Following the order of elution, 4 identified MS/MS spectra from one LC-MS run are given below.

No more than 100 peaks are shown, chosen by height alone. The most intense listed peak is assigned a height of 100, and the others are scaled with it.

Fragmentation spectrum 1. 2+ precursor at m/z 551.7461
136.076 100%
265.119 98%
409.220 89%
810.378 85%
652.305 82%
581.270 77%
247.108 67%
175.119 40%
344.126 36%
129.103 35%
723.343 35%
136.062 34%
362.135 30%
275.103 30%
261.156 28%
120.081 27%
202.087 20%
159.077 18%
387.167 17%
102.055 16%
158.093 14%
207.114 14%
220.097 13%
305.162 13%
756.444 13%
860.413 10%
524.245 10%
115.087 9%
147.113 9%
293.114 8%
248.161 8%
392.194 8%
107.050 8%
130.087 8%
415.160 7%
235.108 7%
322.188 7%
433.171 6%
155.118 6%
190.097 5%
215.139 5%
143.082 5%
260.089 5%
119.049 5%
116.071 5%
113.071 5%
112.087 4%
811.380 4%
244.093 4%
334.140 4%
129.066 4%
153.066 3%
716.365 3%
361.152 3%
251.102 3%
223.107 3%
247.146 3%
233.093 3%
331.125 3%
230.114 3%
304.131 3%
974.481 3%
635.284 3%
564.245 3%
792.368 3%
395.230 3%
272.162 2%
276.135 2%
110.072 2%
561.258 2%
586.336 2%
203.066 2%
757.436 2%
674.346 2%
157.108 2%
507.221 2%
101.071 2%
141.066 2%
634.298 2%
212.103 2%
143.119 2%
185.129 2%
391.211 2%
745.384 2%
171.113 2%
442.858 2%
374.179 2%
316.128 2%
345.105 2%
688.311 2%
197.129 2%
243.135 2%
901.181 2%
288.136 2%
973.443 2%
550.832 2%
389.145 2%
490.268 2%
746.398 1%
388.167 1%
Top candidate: EYSAAGDSFR
Certainty: 0.99
Explained intensity: 68%
Peaks accounted for:
101.071: int. AG-28
102.055: a1
112.087: immonium R-17
115.087: int. AA-28
120.081: immonium F
129.066: int. AG
136.076: immonium Y
141.066: int. SA-18
143.082: int. AA
157.108: y1-18
158.093: y1-17
159.077: int. SA
175.119: y1
203.066: int. DS
207.114: int. SF-28
212.103: int. SAA-18
223.107: int. YS-28
230.114: int. SAA
233.093: int. YS-18
235.108: int. SF
244.093: int. AGD
251.102: int. YS
260.089: int. GDS
265.119: a2
275.103: b2-18
293.114: b2
305.162: y2-17
322.188: y2
331.125: int. AGDS
362.135: b3-18
391.211: y3-18
392.194: y3-17
409.220: y3
433.171: b4-18
507.221: y4-17
524.245: y4
564.245: y5-17
581.270: y5
634.298: y6-18
635.284: y6-17
652.305: y6
723.343: y7
792.368: y8-18
810.378: y8
811.380: y8 13C
973.443: y9

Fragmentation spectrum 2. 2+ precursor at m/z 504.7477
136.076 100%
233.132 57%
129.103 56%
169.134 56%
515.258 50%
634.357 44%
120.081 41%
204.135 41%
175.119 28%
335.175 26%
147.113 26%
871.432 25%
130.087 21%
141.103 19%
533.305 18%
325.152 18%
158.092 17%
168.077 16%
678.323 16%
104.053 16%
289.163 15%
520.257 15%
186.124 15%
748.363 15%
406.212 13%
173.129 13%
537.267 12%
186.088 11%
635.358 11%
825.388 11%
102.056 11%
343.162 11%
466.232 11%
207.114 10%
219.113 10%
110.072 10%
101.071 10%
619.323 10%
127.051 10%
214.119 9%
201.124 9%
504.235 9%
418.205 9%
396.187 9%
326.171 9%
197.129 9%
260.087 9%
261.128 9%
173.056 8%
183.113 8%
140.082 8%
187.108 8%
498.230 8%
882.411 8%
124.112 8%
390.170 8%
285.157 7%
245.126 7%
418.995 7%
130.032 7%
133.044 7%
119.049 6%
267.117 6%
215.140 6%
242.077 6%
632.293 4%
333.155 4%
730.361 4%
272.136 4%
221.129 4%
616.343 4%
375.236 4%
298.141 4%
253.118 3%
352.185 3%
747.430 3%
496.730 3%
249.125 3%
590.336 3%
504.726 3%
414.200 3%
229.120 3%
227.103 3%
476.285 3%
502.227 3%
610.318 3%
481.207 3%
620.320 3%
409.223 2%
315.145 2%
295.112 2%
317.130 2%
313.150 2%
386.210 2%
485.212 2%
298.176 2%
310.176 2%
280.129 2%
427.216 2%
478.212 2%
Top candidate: M[Oxidation]IEVNAMGK
Certainty: 0.99
Explained intensity: 34%
Peaks accounted for:
102.056: immonium E
104.053: immonium M
129.103: y1-18
130.087: y1-17
147.113: y1
186.124: y2-18
187.108: y2-17
197.129: b2-64
204.135: y2
233.132: a2
261.128: b2
285.157: int. VNA
317.130: int. NAM
325.152: int. EVN-18
326.171: b3-64
335.175: y3
343.162: int. EVN
390.170: b3
406.212: y4
414.200: int. EVNA
520.257: y5
610.318: b6-64
619.323: y6
730.361: y7-18
748.363: y7
Likely interfering peptide: QGFYPENR, 2+, precursor 505.74. Ions: y1 175.119, b2 186.088, y2 289.163, b3 333.155, y3 418.205, y4 515.258, y5 678.323, y6 825.388, y7 882.411

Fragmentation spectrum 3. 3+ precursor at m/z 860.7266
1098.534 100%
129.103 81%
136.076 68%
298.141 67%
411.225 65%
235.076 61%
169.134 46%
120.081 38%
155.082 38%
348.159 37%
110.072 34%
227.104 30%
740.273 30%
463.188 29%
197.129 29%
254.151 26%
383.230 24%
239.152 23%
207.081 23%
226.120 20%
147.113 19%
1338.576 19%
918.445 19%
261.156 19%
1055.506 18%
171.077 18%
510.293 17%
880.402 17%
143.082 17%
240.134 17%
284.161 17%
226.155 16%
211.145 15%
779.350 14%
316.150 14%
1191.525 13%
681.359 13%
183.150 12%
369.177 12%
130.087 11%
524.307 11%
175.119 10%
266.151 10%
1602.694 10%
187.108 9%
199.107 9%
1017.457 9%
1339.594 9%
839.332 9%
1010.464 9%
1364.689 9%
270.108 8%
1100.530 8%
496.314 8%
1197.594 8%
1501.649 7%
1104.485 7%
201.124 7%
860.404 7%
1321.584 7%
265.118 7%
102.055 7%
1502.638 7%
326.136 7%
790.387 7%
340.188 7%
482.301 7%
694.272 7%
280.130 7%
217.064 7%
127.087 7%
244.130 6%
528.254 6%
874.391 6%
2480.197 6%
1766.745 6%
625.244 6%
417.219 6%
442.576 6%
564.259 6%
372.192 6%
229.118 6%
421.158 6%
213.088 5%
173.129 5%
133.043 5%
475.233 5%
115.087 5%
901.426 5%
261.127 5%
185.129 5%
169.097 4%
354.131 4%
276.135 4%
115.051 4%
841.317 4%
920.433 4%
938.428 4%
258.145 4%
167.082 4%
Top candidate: M[Oxidation]SLDVGPVYTYFSSHTTNSSENK
Certainty: 0.99
Explained intensity: 46%
Peaks accounted for:
102.055: immonium E
110.072: immonium H
120.081: immonium F
129.103: y1-18
130.087: y1-17
136.076: immonium Y
147.113: y1
171.077: b2-64
207.081: a2
217.064: b2-18
235.076: b2
244.130: y2-17
254.151: int. VGP
261.156: y2
284.161: b3-64
298.141: int. SLD-18
316.150: int. SLD
348.159: b3
369.177: int. DVGP
372.192: y3-18
463.188: b4
564.259: y5
779.350: y7
874.391: y15-18^2
880.402: y8
901.426: b16^2
1017.457: y9
1104.485: y10
1191.525: y11
1321.584: y12-17
1338.576: y12
1501.649: y13
1602.694: y14

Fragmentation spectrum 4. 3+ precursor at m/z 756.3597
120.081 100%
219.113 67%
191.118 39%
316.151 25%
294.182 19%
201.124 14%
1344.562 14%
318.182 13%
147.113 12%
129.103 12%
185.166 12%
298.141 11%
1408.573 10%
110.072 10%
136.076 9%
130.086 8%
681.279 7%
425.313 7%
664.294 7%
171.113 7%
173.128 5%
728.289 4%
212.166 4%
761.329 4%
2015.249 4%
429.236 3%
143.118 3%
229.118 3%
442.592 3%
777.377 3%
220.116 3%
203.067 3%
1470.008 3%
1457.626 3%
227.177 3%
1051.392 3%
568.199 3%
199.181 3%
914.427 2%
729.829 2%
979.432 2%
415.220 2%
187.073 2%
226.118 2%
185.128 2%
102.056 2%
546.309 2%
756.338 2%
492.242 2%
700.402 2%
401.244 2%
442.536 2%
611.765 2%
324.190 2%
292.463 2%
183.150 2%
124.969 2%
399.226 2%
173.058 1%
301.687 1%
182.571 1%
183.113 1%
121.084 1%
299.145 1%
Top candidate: FAVLSDILGEEDHLGDM[Oxidation]DFK
Certainty: 0.90
Explained intensity: 79%
Peaks accounted for:
102.056: immonium E
110.072: immonium H
120.081: immonium F
121.084: immonium F 13C
129.103: y1-18
130.086: y1-17
143.118: int. AV-28
147.113: y1
171.113: int. AV
173.128: int. LS-28
183.113: int. LS-18
187.073: int. GE
191.118: a2
199.181: int. IL-28
201.124: int. LS
203.067: int. SD
219.113: b2
220.116: b2 13C
227.177: int. IL
229.118: int. DI
294.182: y2
298.141: int. LSD-18
299.145: int. LSD-18 13C
316.151: int. LSD
318.182: b3
399.226: int. DILG
415.220: int. VLSD
429.236: int. LSDI
664.294: y6-64
728.289: y6
761.329: y13^2
777.377: y7-64
1408.573: y12

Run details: Digested with trypsin. Instrument of acquisition: Q Exactive.